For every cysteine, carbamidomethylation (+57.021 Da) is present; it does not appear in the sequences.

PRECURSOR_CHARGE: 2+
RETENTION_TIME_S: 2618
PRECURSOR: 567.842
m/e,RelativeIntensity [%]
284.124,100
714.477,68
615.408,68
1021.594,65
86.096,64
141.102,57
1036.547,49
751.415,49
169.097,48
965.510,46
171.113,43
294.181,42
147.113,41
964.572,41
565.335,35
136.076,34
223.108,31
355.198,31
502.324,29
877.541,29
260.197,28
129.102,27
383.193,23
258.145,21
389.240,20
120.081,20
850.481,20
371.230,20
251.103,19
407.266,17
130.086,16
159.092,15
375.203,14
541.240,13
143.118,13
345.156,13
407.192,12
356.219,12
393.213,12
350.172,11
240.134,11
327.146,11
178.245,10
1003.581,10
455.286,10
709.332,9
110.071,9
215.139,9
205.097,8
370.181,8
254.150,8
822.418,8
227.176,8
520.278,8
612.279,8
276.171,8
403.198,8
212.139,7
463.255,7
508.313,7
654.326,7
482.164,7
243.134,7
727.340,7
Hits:
1) LGSYVLIELK, probability 99%
Matched intensity: 52% | Stretches of unproven order: none
Peaks accounted for: {"Imm-L/I": 86.096, "y1-H2O+": 129.102, "y1-NH3+": 130.086, "Imm-Y": 136.076, "a2+": 143.118, "y1+": 147.113, "b2+": 171.113, "internal IE-CO": 215.139, "internal SY-CO": 223.108, "internal LI": 227.176, "b3-H2O+": 240.134, "internal IE": 243.134, "internal SY": 251.103, "b3+": 258.145, "y2+": 260.197, "internal SYV": 350.172, "internal LIE": 356.219, "y3-H2O+": 371.230, "y3+": 389.240, "b4-H2O+": 403.198, "internal GSYV": 407.192, "internal VLIE": 455.286, "internal SYVL": 463.255, "y4+": 502.324, "b5+": 520.278, "y5+": 615.408, "y6+": 714.477, "y7+": 877.541, "y8+": 964.572, "y9-H2O+": 1003.581, "y9+": 1021.594}

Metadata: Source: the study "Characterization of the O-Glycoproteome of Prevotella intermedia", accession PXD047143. In terms of species, the sample is from Prevotella intermedia ATCC 25611 = DSM 20706. Sample conditions: strain: ATCC 25611. Protease used: trypsin. Instrument | Orbitrap Fusion Lumos.